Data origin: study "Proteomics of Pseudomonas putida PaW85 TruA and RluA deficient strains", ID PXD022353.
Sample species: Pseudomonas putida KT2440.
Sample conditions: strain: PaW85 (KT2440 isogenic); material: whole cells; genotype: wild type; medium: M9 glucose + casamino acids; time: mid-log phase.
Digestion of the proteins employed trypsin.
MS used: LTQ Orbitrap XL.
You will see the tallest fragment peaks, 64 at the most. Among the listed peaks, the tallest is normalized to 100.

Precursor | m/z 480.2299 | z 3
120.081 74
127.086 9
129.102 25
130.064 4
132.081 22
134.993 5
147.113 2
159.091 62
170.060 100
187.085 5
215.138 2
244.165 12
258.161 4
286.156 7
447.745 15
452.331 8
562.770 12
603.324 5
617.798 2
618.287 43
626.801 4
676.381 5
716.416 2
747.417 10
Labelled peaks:
  147.113 y1
  244.165 y2
  676.381 y5
  747.417 y6
  447.745 y7(2+)
  562.770 y9(2+)
  626.801 y10(2+)
  129.102 y1-18
  617.798 y10-18(2+)
  618.287 y10-17(2+)
  120.081 imm F
  159.091 imm W
First choice: WQDDFAERFPK
Estimated probability: 0.99
PTMs: none; Calculated mass: 1437.6677 Da; Bond coverage: 7 of 10; From protein: Transcriptional regulator, AraC family (PP_4482, Q88EI1); Residues: 126-136; Precursor neutral mass: 1437.668 Da